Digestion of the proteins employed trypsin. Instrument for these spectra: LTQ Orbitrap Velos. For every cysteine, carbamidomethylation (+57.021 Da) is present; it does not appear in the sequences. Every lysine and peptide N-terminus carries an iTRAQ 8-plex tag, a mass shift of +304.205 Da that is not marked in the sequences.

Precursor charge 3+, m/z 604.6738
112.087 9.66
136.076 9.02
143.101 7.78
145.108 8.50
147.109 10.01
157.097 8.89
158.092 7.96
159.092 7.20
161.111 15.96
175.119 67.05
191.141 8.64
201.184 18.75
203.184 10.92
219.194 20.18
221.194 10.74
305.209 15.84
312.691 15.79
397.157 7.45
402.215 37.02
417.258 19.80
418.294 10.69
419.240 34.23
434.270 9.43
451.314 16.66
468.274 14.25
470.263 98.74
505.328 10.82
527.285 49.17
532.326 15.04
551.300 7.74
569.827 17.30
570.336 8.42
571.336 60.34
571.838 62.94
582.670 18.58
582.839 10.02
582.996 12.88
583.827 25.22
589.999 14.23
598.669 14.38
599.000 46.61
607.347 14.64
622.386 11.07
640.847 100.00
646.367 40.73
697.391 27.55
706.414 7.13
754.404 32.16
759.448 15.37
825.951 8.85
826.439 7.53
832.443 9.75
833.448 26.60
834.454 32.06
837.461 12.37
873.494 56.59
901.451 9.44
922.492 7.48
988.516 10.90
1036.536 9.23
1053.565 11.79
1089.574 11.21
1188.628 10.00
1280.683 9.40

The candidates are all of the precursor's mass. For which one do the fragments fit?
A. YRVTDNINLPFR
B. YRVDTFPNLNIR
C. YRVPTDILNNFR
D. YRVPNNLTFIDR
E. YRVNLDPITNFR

A (YRVTDNINLPFR).

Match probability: 0.99
What each peak is:
112.087: imm R-NH3
136.076: imm Y
158.092: y1-NH3
175.119: y1
312.691: b2++
402.215: y3-NH3
419.240: y3
468.274: b1
470.263: b5++
527.285: b6++
532.326: y4
583.827: b7++
598.669: prec-H2O+++
599.000: prec-NH3+++
607.347: b2-NH3
640.847: b8++
646.367: y5
697.391: b9++
706.414: b3-NH3
759.448: y6
873.494: y7
922.492: b5-NH3
988.516: y8
1036.536: b6-NH3
1053.565: b6
1089.574: y9
1188.628: y10
1280.683: b8